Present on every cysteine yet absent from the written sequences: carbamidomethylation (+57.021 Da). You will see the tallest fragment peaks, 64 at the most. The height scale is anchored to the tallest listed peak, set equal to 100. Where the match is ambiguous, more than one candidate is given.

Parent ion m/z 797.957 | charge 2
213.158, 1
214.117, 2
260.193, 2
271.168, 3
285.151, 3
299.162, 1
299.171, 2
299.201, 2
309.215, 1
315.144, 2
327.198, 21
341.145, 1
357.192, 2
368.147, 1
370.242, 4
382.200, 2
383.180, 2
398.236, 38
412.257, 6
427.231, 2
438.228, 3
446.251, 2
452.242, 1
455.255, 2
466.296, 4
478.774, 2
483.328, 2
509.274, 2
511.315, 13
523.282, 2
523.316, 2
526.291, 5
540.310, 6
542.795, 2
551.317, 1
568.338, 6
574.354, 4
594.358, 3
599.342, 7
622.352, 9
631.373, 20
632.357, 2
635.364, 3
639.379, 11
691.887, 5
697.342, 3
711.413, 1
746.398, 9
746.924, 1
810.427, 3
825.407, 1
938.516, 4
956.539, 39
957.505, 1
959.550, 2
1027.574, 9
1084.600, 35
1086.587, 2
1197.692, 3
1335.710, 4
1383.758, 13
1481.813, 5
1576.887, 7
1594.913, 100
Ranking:
#1 IVNALGAPIDGKGEIK	very high, 99%
Calculated mass: 1593.9090 Da; Stretches of unproven order: P8-I9, G13-E14, I15-K16
What each peak is:
260.193 y2
446.251 y4
574.354 y5
631.373 y6
746.398 y7
956.539 y9
478.774 y9^2+
1027.574 y10
1084.600 y11
542.795 y11^2+
1197.692 y12
599.342 y12^2+
691.887 y14^2+
1481.813 y15
213.158 b2
327.198 b3
398.236 b4
511.315 b5
568.338 b6
639.379 b7
1335.710 b14
938.516 y9-H2O
551.317 b6-NH3
622.352 b7-NH3
299.201 a3
370.242 a4
483.328 a5
1594.913 precursor
214.117 int VN
285.151 int VNA
299.171 int NAL

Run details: Cleaved with trypsin.